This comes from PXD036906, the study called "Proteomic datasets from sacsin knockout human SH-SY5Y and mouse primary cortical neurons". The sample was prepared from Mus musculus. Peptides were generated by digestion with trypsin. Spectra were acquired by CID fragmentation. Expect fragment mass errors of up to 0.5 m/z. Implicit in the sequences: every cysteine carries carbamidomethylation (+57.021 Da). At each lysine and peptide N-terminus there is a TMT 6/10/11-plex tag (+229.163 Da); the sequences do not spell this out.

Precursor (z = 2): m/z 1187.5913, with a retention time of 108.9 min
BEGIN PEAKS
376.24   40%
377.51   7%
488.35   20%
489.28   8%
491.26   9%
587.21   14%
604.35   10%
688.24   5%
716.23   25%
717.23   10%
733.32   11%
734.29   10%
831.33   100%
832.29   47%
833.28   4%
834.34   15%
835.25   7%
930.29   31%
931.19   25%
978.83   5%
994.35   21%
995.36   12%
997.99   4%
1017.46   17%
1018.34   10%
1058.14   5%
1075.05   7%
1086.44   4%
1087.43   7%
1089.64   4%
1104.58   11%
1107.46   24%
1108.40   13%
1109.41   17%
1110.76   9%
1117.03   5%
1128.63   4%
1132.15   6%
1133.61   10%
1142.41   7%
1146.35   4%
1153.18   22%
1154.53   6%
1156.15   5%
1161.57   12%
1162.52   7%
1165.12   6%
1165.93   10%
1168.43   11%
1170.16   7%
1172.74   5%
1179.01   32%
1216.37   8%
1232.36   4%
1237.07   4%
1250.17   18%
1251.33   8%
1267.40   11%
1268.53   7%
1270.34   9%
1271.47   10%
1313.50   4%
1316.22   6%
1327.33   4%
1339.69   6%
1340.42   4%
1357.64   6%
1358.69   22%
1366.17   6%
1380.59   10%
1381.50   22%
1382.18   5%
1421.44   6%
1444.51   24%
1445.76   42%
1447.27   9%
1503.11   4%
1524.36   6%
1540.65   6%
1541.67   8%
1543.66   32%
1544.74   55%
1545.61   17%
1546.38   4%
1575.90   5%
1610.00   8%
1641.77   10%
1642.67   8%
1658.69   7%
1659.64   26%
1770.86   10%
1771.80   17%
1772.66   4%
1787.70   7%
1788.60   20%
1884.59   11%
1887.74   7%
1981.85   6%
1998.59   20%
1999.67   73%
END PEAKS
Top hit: EEVEDVSSYLCTELDK
P(correct): 0.99
Lower-ranked matches: nothing close
Monoisotopic mass: 2373.1663 Da; Mass error: +0.7 ppm; Share of listed intensity explained: 47%; From protein: C-Jun-amino-terminal kinase-interacting protein 3 (Mapk8ip3, Q9ESN9); Residues: 500-515; Order taken from the database: E1-E2
Interpreted peaks: [(376.24, "y(1)"), (491.26, "y(2)"), (604.35, "y(3)"), (733.32, "y(4)"), (834.34, "y(5)"), (994.35, "y(6)"), (1107.46, "y(7)"), (1270.34, "y(8)"), (1357.64, "y(9)"), (1444.51, "y(10)"), (1543.66, "y(11)"), (1658.69, "y(12)"), (1787.70, "y(13)"), (488.35, "b(2)"), (587.21, "b(3)"), (716.23, "b(4)"), (831.33, "b(5)"), (930.29, "b(6)"), (1017.46, "b(7)"), (1104.58, "b(8)"), (1267.40, "b(9)"), (1380.59, "b(10)"), (1540.65, "b(11)"), (1641.77, "b(12)"), (1998.59, "b(15)"), (1339.69, "y(9)-H2O"), (1340.42, "y(9)-NH3"), (1086.44, "b(8)-H2O"), (688.24, "a(4)"), (1770.86, "b(13) or y(13)-NH3"), (489.28, "b(2) isotope"), (717.23, "b(4) isotope"), (832.29, "b(5) isotope"), (835.25, "y(5) isotope"), (995.36, "y(6) isotope"), (1018.34, "b(7) isotope"), (1108.40, "y(7) isotope"), (1268.53, "b(9) isotope"), (1642.67, "b(12) isotope")]